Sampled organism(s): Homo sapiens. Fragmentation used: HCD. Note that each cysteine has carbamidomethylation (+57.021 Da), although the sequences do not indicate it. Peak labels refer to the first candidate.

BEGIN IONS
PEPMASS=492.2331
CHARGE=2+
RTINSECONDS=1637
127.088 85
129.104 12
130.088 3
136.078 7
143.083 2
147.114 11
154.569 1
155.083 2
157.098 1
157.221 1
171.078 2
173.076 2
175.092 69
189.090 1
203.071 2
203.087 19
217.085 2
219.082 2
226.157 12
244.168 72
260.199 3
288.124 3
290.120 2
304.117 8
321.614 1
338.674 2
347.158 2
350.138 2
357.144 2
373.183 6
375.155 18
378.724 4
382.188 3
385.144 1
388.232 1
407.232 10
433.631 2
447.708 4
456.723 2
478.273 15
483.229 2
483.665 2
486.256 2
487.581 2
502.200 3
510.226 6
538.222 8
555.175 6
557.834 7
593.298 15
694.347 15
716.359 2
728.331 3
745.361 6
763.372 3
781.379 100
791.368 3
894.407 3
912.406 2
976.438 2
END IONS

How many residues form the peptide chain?
Residues: 9.

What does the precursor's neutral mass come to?
Applying (m/z − 1.00728) × 2 yields 982.452 Da.

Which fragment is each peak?
147.114 -> y1+ +K, 244.168 -> y2+ +P, 407.232 -> y3+ +Y, 478.273 -> y4+ +A, 593.298 -> y5+ +D, 694.347 -> y6+ +T, 781.379 -> y7+ +S, 203.087 -> b2+ +AM, 290.120 -> b3+ +S, 129.104 -> y1-H2O+, 130.088 -> y1-NH3+, 226.157 -> y2-H2O+, 338.674 -> y6-H2O++, 763.372 -> y7-H2O+, 382.188 -> y7-H2O++, 894.407 -> y8-H2O+, 447.708 -> y8-H2O++, 175.092 -> a2+, 483.229 -> p-H2O++, 171.078 -> internal-ST-H2O, 189.090 -> internal-ST, 217.085 -> internal-TD, 219.082 -> internal-MS, 288.124 -> internal-TDA, 304.117 -> internal-STD, 350.138 -> internal-DAY, 375.155 -> internal-STDA, 136.078 -> Imm-Y

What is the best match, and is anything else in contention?
AMSTDAYPK [almost certain]

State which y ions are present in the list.
y1, y2, y3, y4, y5, y6 and y7.